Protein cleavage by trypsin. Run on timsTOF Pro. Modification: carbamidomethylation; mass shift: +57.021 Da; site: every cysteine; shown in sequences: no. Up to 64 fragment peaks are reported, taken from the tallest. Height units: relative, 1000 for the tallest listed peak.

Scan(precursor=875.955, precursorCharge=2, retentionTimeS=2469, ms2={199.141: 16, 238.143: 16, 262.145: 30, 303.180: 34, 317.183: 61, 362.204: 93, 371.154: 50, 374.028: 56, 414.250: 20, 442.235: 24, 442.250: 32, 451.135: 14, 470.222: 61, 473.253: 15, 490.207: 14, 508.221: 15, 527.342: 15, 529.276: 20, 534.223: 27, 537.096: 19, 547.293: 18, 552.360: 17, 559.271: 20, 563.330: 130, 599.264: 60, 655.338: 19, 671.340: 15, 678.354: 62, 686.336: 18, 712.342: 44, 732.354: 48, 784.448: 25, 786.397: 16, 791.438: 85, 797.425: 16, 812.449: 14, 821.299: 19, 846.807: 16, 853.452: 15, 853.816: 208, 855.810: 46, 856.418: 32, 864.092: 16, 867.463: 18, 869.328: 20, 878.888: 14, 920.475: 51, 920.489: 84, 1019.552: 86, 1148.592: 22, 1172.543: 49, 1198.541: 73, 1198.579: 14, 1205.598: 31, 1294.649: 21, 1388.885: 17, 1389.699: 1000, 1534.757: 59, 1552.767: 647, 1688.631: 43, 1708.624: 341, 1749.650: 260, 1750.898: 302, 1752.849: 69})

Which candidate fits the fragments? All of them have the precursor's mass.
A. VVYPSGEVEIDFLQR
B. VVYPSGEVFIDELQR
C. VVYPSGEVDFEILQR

Answer: A, VVYPSGEVEIDFLQR.

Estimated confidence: very high
What each peak is: [(303.180, "y2"), (563.330, "y4"), (678.354, "y5"), (791.438, "y6"), (920.489, "y7"), (1019.552, "y8"), (1148.592, "y9"), (1205.598, "y10"), (1389.699, "y12"), (1552.767, "y13"), (199.141, "b2"), (362.204, "b3"), (732.354, "b7"), (686.336, "y12-18^2"), (1534.757, "y13-18"), (1750.898, "precursor"), (371.154, "internal PSGE"), (470.222, "internal PSGEV"), (599.264, "internal PSGEVE")]